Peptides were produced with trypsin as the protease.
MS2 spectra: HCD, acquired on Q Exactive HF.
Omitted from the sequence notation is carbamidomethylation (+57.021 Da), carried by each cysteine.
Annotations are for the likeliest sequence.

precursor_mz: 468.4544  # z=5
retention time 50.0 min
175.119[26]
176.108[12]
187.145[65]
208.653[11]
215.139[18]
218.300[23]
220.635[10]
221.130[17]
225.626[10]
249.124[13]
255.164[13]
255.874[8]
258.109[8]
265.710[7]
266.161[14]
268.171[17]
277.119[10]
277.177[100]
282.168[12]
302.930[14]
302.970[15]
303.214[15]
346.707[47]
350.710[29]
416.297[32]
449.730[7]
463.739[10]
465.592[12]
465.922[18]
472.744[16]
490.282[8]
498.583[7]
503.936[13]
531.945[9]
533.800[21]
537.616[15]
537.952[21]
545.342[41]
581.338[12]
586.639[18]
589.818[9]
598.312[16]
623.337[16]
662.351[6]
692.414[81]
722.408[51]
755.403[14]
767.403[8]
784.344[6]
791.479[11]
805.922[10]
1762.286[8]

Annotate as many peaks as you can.
175.119: y1; 303.214: y2; 416.297: y3; 208.653: y3++; 545.342: y4; 692.414: y5; 346.707: y5++; 791.479: y6; 490.282: y8++; 533.800: y9++; 598.312: y10++; 465.592: y12+++; 755.403: y13++; 503.936: y13+++; 805.922: y14++; 537.616: y14+++; 586.639: y15+++; 266.161: b2; 581.338: b5; 472.744: b8++; 225.626: b4-H2O++; 282.168: b5-H2O++; 463.739: b8-H2O++; 187.145: int(TI-CO); 215.139: int(TI); 221.130: int(FT-CO); 249.124: int(FT); 277.119: int(FE); 537.952: y14+++ iso1

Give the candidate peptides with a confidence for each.
1. HKTTIFTDAKESSTVFELKR (very high)